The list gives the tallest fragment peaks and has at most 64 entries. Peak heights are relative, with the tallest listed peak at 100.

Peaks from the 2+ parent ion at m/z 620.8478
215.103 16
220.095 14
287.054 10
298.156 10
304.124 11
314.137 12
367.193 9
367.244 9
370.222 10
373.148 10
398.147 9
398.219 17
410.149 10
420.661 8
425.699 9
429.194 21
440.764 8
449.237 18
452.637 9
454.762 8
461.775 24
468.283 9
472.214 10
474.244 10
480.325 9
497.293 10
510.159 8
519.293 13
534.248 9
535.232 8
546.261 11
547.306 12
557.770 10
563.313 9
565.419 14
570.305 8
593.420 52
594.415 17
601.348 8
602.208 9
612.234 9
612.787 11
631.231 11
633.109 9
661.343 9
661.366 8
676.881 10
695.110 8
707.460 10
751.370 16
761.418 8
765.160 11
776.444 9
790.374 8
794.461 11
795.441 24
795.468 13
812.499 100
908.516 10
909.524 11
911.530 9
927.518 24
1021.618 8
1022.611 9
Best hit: VDVDPRLILNS
Estimated confidence: secure, 99%
Modified residues: none
Precursor mass error: -1.0 ppm
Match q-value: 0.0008
What each peak is: 812.499 = y7+; 927.518 = y8+; 795.441 = b7+; 429.194 = b4+; 398.219 = b7++; 215.103 = b2+; 220.095 = y2+; 795.468 = y7-NH3+; 909.524 = y8-H2O+; 908.516 = b8+; 367.244 = PRL internal; 480.325 = PRLI internal; 454.762 = b8++; 1021.618 = b9+

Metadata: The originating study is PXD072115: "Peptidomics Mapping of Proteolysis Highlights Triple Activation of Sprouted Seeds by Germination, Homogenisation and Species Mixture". MS instrument: timsTOF Pro.